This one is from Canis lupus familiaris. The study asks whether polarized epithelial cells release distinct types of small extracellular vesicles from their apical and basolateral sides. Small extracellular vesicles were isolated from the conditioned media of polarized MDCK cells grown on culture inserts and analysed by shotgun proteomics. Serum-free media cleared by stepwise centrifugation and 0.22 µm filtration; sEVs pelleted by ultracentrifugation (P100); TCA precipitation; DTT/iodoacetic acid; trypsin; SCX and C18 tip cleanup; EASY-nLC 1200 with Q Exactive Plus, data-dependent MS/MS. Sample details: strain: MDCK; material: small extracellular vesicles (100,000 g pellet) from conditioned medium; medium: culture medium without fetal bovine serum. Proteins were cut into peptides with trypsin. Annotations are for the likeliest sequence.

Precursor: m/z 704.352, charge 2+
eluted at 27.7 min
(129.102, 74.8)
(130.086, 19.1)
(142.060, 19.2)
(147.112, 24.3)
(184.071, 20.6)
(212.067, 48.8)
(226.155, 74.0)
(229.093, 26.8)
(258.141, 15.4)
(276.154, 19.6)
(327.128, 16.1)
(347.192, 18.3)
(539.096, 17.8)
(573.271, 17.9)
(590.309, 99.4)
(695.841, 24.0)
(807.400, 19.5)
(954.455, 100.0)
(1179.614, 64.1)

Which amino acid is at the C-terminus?
Lysine, written K.

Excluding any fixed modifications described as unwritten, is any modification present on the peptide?
No.

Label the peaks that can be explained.
y1 +K 147.112 | y2 +E 276.154 | y3 +A 347.192 | y7 807.400 | y8 +F 954.455 | y10 +PK 1179.614 | y10²⁺ 590.309 | b2 +NN 229.093 | y1-H2O 129.102 | y1-NH3 130.086 | y2-H2O 258.141 | b2-NH3 212.067 | p-NH3²⁺ 695.841 | int. PK 226.155

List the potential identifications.
NNPKFMETVAEK, probability 99%